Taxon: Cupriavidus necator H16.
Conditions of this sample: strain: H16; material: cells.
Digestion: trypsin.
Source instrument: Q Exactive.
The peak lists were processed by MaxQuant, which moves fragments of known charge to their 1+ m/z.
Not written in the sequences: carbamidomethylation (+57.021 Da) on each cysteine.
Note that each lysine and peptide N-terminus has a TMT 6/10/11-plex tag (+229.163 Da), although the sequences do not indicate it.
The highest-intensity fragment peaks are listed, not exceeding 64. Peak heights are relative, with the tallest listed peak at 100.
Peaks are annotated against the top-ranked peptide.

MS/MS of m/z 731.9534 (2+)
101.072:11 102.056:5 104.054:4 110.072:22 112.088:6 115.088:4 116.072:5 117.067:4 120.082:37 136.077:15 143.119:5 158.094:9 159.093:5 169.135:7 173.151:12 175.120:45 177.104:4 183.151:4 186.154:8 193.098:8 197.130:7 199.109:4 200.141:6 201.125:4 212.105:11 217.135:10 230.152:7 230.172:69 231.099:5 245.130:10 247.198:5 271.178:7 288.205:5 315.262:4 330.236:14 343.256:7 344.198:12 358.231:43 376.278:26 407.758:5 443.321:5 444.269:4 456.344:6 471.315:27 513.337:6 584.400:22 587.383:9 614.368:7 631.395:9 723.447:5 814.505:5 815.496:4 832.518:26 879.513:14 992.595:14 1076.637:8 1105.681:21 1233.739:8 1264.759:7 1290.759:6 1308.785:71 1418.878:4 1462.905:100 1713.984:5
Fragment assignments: y_1 at 175.120, y_2 at 288.205, y_5 at 631.395, y_7 at 879.513, y_8 at 992.595, y_9 at 1105.681, b_1 at 358.231, b_2 at 471.315, b_3 at 584.400, b_5 at 832.518, b_7 at 1076.637, y_1-NH3 at 158.094, y_2-NH3 at 271.178, y_5-NH3 at 614.368, b_5-H2O at 814.505, b_5-NH3 at 815.496, a_1 at 330.236, a_2 at 443.321, p-NH3++ at 723.447, p at 1462.905, int(PFV) at 344.198, imm Q at 101.072, imm R-NH3 at 112.088, imm F at 120.082, intact tag at 230.172
Matches:
#1 QLIFTPFVLR [almost certain, 99%]
Precursor mass error: +0.8 ppm | Share of listed intensity explained: 60% | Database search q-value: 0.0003 | Protein match: Phosphoribulokinase, plasmid (cfxP, P19924) | Protein positions: 273-282 | Taxon: Cupriavidus necator | Neutral mass: 1461.892 Da | Cleavage: one end was not made by the enzyme | Order taken from the database: F4-T5, P6-F7